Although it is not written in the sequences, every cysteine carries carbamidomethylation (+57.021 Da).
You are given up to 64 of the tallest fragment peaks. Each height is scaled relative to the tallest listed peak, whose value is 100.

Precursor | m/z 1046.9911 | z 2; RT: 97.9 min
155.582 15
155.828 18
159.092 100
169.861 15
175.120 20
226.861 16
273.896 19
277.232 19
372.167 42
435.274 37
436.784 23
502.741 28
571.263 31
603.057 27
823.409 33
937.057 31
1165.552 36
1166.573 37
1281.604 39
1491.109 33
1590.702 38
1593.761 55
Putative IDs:
  NAWQAEIDAAAELCDFLR, probability 90%
Modifications: only the fixed ones; Elemental formula: C91H137N25O30S; Error: -0.4 ppm; Bond coverage: 6 of 17; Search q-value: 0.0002; From protein: Multifunctional fusion protein (MMYC01_202841, A0A175W9Z4); Residues the ladder does not order: N1-W3, E6-E12, L13-D15, F16-L17
Interpreted peaks: 159.09 immonium W, 175.12 y1, 372.17 b3, 435.27 y3, 571.26 b5, 823.41 y6, 1593.76 y14

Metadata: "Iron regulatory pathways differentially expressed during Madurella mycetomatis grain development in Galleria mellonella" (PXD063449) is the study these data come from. Organism: Madurella mycetomatis. Sample conditions: strain: MM55; material: mycelia; treatment: iron limitation; time: 7 days; medium: iron-deplete yeast nitrogen base with glucose and glutamine, pH 6.5; extract: SDS lysate, FASP tryptic digest. Protein digestion was performed with trypsin. Spectra were recorded on Q Exactive using HCD fragmentation.